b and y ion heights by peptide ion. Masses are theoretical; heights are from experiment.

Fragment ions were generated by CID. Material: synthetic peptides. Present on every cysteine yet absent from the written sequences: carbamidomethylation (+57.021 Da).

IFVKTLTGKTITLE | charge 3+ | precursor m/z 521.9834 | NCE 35
652.395 [100] y12(2+)
652.403 [100] b12(2+)
708.945 [92] b13(2+)
261.145 [25] y2
261.160 [25] b2
725.929 [18] y13(2+)
601.879 [17] b11(2+)
803.503 [13] b7
702.455 [9] b6
761.440 [6] y7
602.861 [5] y11(2+)
402.255 [4] b7(2+)
431.748 [4] y8(2+)
148.060 [4] y1
362.192 [3] y3
860.524 [3] b8
360.228 [3] b3
862.488 [2] y8
545.337 [2] b10(2+)
494.813 [2] b9(2+)
589.371 [2] b5
488.290 [1] y9(2+)
488.323 [1] b4
704.419 [1] y6
351.731 [1] b6(2+)
475.276 [1] y4
381.224 [1] y7(2+)
988.619 [1] b9
576.324 [1] y5
1076.620 [1] y10
1089.667 [1] b10
1202.751 [1] b11
430.766 [1] b8(2+)
538.814 [1] y10(2+)
1303.783 [1] y12
1303.798 [1] b12
352.713 [1] y6(2+)
975.572 [1] y9
295.189 [1] b5(2+)
1204.715 [1] y11

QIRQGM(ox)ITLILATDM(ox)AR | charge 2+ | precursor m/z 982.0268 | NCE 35
917.997 [100] y16(2+)
906.471 [22] y8
1570.862 [7] b14
393.191 [6] y3
793.387 [3] y7
861.456 [2] y15(2+)
1120.603 [2] y10
843.451 [2] b7
783.405 [2] y14(2+)
609.266 [1] y5
859.452 [1] b15(2+)
1283.750 [1] b11
1170.666 [1] b10
1354.787 [1] b12
526.310 [1] b4
1565.803 [1] y14
1788.935 [1] b16
1437.744 [1] y13
894.971 [1] b16(2+)
1057.582 [1] b9
690.865 [1] y12(2+)
642.379 [1] b11(2+)
617.347 [1] y11(2+)
680.303 [1] y6
1019.555 [1] y9
510.281 [1] y9(2+)
508.218 [1] y4
719.376 [1] y13(2+)
730.366 [1] b6
583.331 [1] b5
1233.687 [1] y11
728.421 [1] b13(2+)
398.251 [1] b3
529.295 [1] b9(2+)
1455.835 [1] b13
1380.723 [1] y12
1834.988 [1] y16
1721.904 [1] y15

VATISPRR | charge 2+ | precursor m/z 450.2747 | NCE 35
314.698 [100] y5(2+)
428.273 [95] y3
175.119 [60] y1
365.222 [57] y6(2+)
515.305 [40] y4
725.430 [31] b7
400.741 [30] y7(2+)
272.160 [28] b3
729.437 [15] y6
628.389 [15] y5
258.156 [12] y4(2+)
385.245 [12] b4
171.113 [11] b2
800.474 [4] y7
472.277 [4] b5
569.329 [3] b6
363.219 [3] b7(2+)
331.220 [3] y2

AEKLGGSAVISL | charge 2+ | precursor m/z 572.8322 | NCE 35
926.531 [100] b10
813.446 [56] b9
219.134 [56] y2
507.285 [46] b11(2+)
332.218 [21] y3
816.483 [19] y9
463.769 [18] b10(2+)
442.266 [17] b4
944.578 [16] y10
201.087 [14] b2
714.378 [12] b8
643.341 [10] b7
499.287 [10] b5
703.398 [10] y8
407.227 [8] b9(2+)
1013.563 [7] b11
556.309 [7] b6
431.286 [7] y4
646.377 [7] y7
329.182 [7] b3
502.324 [5] y5
537.314 [4] y11(2+)
589.356 [2] y6
472.792 [2] y10(2+)
357.693 [1] b8(2+)

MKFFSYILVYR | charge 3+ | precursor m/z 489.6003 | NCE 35
550.335 [100] y4
437.251 [77] y3
459.233 [39] b7(2+)
338.182 [35] y2
275.671 [25] y4(2+)
804.375 [23] b6
917.459 [22] b7
515.775 [15] b8(2+)
663.419 [12] y5
332.213 [12] y5(2+)
402.691 [11] b6(2+)
668.377 [7] y10(2+)
565.309 [6] b9(2+)
260.143 [5] b2
219.129 [4] y3(2+)
1030.543 [3] b8
604.329 [3] y9(2+)
641.312 [3] b5
413.745 [2] y6(2+)
457.261 [2] y7(2+)
554.280 [2] b4
175.119 [1] y1
646.841 [1] b10(2+)
321.159 [1] b5(2+)
826.482 [1] y6
407.211 [1] b3
913.514 [1] y7
530.795 [1] y8(2+)
204.109 [1] b3(2+)
1129.611 [1] b9
1207.651 [1] y9

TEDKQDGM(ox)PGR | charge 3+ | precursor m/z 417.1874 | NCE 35
510.232 [100] y9(2+)
329.193 [32] y3
231.098 [23] b2
452.719 [19] y8(2+)
461.185 [16] b8(2+)
476.229 [11] y4
574.754 [9] y10(2+)
533.250 [6] y5
301.643 [5] b5(2+)
232.140 [5] y2
359.156 [4] b6(2+)
388.671 [4] y7(2+)
267.129 [4] y5(2+)
717.305 [3] b6
175.119 [3] y1
165.100 [2] y3(2+)
346.124 [2] b3
538.222 [1] b10(2+)
774.326 [1] b7
776.336 [1] y7
921.362 [1] b8
238.618 [1] y4(2+)

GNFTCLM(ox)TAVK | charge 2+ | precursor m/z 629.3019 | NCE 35
543.770 [100] y9(2+)
939.464 [89] y8
838.416 [79] y7
565.301 [63] y5
1111.491 [41] b10
678.385 [37] y6
418.266 [28] y4
580.218 [23] b5
319.140 [19] b3
693.302 [18] b6
420.188 [17] b4
600.791 [16] y10(2+)
470.236 [15] y8(2+)
840.338 [15] b7
1012.423 [14] b9
246.181 [14] y2
1086.532 [13] y9
941.386 [10] b8
317.218 [8] y3
283.154 [3] y5(2+)

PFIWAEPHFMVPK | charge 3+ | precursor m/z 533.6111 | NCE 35
428.231 [100] y7(2+)
621.310 [78] y10(2+)
621.343 [78] y5
677.852 [78] y11(2+)
678.334 [49] b11(2+)
245.128 [31] b2
751.387 [26] y12(2+)
744.372 [26] b6
855.455 [21] y7
358.213 [14] b3
244.166 [14] y2
628.800 [10] b10(2+)
1055.534 [9] y9
489.745 [8] b8(2+)
615.329 [6] b5
379.705 [4] y6(2+)
984.497 [4] y8
563.279 [4] b9(2+)
474.274 [4] y4
544.292 [3] b4
758.402 [3] y6
492.752 [3] y8(2+)
343.234 [2] y3
1241.614 [1] y10
528.271 [1] y9(2+)
841.424 [1] b7
1355.661 [1] b11
1256.592 [1] b10
978.483 [1] b8
311.175 [1] y5(2+)
1125.552 [1] b9
172.121 [1] y3(2+)

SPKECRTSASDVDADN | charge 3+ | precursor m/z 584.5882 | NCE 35
810.352 [100] b15(2+)
752.838 [60] b14(2+)
717.320 [33] b13(2+)
659.806 [28] b12(2+)
575.752 [5] y11(2+)
610.272 [5] b11(2+)
248.088 [5] y2
434.152 [3] y4
509.243 [2] b9(2+)
552.759 [2] b10(2+)
319.125 [1] y3
533.220 [1] y5
735.279 [1] y7
185.092 [1] b2
473.724 [1] b8(2+)
430.208 [1] b7(2+)
655.768 [1] y12(2+)
442.230 [1] b4
602.260 [1] b5
893.348 [1] y9
648.247 [1] y6
758.361 [1] b6
806.316 [1] y8
720.289 [1] y13(2+)
859.409 [1] b7
784.336 [1] y14(2+)
379.684 [1] b6(2+)
313.187 [1] b3
1219.537 [1] b11
1017.478 [1] b9
946.441 [1] b8

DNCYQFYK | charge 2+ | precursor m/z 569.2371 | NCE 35
511.724 [100] y7(2+)
748.366 [90] y5
553.171 [87] b4
908.397 [70] y6
457.245 [60] y3
310.176 [56] y2
991.361 [54] b7
454.702 [45] y6(2+)
585.303 [41] y4
390.108 [37] b3
230.077 [19] b2
681.230 [16] b5
828.298 [13] b6
293.155 [4] y4(2+)
1022.440 [1] y7

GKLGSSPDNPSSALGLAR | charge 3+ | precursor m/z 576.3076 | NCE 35
564.270 [100] b12(2+)
416.262 [74] y4
656.331 [52] b14(2+)
529.346 [28] y5
687.415 [25] y7
436.253 [21] y9(2+)
520.754 [20] b11(2+)
600.383 [19] y6
599.789 [16] b13(2+)
856.416 [13] b9
530.293 [12] b6
684.841 [10] b15(2+)
741.383 [10] b16(2+)
642.831 [9] y13(2+)
359.240 [8] y3
742.373 [5] b8
493.275 [5] y10(2+)
246.156 [4] y2
774.447 [4] y8
776.902 [4] b17(2+)
443.261 [4] b5
428.712 [3] b9(2+)
714.857 [3] y15(2+)
871.500 [3] y9
477.238 [3] b10(2+)
186.124 [3] b2
771.400 [3] y16(2+)
550.788 [3] y11(2+)
686.347 [2] y14(2+)
1127.533 [2] b12
265.176 [2] y5(2+)
265.650 [2] b6(2+)
1040.501 [1] b11
299.208 [1] b3
300.695 [1] y6(2+)
344.211 [1] y7(2+)
835.447 [1] y17(2+)
627.346 [1] b7
371.690 [1] b8(2+)
1198.570 [1] b13
175.119 [1] y1
387.727 [1] y8(2+)
356.229 [1] b4
985.543 [1] y10
314.177 [1] b7(2+)
1100.569 [1] y11
953.469 [1] b10
180.124 [1] y3(2+)